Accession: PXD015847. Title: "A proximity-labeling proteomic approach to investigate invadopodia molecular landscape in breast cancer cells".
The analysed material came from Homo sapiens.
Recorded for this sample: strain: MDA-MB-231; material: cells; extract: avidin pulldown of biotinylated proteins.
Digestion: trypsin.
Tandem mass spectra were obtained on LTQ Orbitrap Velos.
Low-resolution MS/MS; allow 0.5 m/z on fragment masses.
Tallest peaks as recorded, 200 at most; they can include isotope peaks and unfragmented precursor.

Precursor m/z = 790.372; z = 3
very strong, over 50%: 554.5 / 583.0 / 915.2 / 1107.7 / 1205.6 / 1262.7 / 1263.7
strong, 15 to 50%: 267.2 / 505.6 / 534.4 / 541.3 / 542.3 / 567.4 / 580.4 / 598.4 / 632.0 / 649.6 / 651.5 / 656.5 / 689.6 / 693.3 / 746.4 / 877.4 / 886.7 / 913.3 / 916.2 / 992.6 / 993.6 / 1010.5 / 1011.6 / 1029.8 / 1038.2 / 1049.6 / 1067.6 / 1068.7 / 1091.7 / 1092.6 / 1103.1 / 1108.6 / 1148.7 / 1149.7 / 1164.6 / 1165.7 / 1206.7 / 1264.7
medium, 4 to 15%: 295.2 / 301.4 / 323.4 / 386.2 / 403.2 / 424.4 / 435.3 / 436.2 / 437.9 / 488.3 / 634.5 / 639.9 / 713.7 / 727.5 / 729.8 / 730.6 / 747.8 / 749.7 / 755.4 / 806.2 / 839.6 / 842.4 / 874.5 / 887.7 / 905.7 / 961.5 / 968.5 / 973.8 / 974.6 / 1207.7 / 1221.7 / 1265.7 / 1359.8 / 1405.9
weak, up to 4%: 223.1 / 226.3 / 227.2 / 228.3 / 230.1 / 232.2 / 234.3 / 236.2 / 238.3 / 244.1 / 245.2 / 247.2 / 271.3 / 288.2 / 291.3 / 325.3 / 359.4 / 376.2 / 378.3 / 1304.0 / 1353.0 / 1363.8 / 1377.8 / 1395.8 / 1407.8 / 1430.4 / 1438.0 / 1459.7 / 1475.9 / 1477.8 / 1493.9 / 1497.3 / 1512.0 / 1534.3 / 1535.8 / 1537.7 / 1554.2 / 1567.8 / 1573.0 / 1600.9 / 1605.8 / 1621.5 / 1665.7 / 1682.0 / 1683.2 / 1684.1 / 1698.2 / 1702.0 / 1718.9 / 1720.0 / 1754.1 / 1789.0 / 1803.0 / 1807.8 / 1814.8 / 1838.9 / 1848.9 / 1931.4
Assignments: 234.3 [y2 +SK]; 378.3 [y4 +GS]; 541.3 [y5 +Y]; 271.3 [y5^2]; 842.4 [y7 +E[Carbamidomethyl]D]; 1067.6 [y9 +PK]; 534.4 [y9^2]; 1164.6 [y10 +P]; 583.0 [y10^2]; 639.9 [y11^2 +N]; 1377.8 [y12 +V]; 689.6 [y12^2]; 1718.9 [y15 +PED]; 973.8 [y17^2 +AR]; 649.6 [y17^3]; 1038.2 [y18^2 +E]; 295.2 [b2 +FF]; 424.4 [b3 +E]; 651.5 [b5 +AR]; 877.4 [b7 +PE]; 992.6 [b8 +D]; 1091.7 [b9 +V]; 1205.6 [b10 +N]; 915.2 [b15^2]; 1049.6 [y9-H2O]; 1359.8 [y12-H2O]; 755.4 [b13-H2O^2]; 267.2 [a2]; 542.3 [y5 isotope]; 993.6 [b8 isotope]; 1092.6 [b9 isotope]; 1165.7 [y10 isotope]; 1206.7 [b10 isotope]
Matches:
  FFEARPEDVNPPKE[Carbamidomethyl]DYGSSK: 0.25
  FFEARPEDVNPPKED[Carbamidomethyl]YGSSK: 0.20
  FFEARPED[Carbamidomethyl]VNPPKEDYGSSK: 0.15
  other: 0.40
Localization is not certain.